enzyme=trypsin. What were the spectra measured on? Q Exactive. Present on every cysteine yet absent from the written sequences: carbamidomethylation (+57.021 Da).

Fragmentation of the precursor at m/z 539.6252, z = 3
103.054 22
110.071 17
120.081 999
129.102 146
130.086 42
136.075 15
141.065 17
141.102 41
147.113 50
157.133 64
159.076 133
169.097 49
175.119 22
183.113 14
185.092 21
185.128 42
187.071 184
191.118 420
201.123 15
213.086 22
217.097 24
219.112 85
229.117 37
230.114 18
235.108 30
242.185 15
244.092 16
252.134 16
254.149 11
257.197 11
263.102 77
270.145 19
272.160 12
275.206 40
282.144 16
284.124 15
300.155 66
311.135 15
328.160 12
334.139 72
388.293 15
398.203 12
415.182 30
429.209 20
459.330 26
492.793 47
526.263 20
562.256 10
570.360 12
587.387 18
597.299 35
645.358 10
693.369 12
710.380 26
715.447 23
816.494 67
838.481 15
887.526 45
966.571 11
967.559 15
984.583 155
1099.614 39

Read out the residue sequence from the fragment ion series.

The precursor m/z of 539.6252 at charge 3+ translates to a neutral mass of 1615.854 Da.

y-ion series, C-terminus onward, starting at 19.018 (water plus a proton):
y1 147.113: +128.095 = K
y2 275.206: +128.093 = K
y3 388.293: +113.087 = L/I
y4 459.330: +71.037 = A
y5 587.387: +128.057 = Q
y6 715.447: +128.060 = Q
y7 816.494: +101.047 = T
y8 887.526: +71.032 = A
y9 984.583: +97.057 = P
y10 1099.614: +115.031 = D
What remains between the final y ion and the whole peptide (MH+)? 517.25 = an unread stretch

b ions read from the N-terminal end; the starting point is a proton (1.007):
b2 219.112: +218.105 = a gap that may be A + F (this step gives no order)
b3 334.139: +115.027 = D

From b 334.139, y 1099.614 and the neutral mass: 184.12 = a gap that may be A + L/I (this step gives no order)

Putting the steps together: <218.105>D<184.12>DPATQQALKK. This is not a full sequence. Read L as L or I.

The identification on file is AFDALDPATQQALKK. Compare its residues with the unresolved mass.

218.105 = AF (calculated 218.106)
184.12 = AL (calculated 184.121)
The peptide's calculated mass is 1615.857 Da.

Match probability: 99%
Peaks accounted for: 120.081 (imm. F) | 129.102 (y1-H2O) | 130.086 (y1-NH3) | 141.102 (internal PA-CO) | 147.113 (y1) | 157.133 (internal AL-CO) | 159.076 (internal DA-CO) | 169.097 (internal PA) | 185.092 (internal DP-CO) | 185.128 (internal AL) | 187.071 (internal DA) | 191.118 (a2) | 201.123 (internal LD-CO) | 213.086 (internal DP) | 219.112 (b2) | 229.117 (internal LD) | 230.114 (internal TQ) | 235.108 (internal FD-CO) | 242.185 (internal LK) | 252.134 (internal PAT-H2O) | 257.197 (y2-H2O) | 263.102 (internal FD) | 270.145 (internal PAT) | 275.206 (y2) | 284.124 (internal DPA) | 300.155 (internal DAL) | 328.160 (internal QQA) | 334.139 (b3) | 388.293 (y3) | 398.203 (internal PATQ) | 415.182 (internal DALD) | 429.209 (internal ATQQ) | 459.330 (y4) | 492.793 (y9++) | 526.263 (internal PATQQ) | 570.360 (y5-NH3) | 587.387 (y5) | 597.299 (internal PATQQA) | 715.447 (y6) | 816.494 (y7) | 887.526 (y8) | 966.571 (y9-H2O) | 967.559 (y9-NH3) | 984.583 (y9) | 1099.614 (y10)